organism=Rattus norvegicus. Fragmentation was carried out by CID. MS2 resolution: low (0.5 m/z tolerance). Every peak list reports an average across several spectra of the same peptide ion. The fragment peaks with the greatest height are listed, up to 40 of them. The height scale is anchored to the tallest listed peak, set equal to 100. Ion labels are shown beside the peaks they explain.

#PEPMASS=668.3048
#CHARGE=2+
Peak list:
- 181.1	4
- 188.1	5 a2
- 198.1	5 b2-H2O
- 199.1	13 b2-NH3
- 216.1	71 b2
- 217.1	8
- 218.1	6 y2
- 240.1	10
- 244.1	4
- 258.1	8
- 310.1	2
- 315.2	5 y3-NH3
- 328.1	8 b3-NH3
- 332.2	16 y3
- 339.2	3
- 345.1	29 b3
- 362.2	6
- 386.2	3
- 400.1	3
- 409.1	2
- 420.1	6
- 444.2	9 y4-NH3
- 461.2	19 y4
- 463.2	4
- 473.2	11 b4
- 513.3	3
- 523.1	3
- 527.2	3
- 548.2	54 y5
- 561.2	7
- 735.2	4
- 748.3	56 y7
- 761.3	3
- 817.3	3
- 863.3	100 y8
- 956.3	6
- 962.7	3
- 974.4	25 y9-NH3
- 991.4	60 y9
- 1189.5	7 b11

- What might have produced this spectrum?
  SQEQDSLSENAK
Estimated confidence: 0.99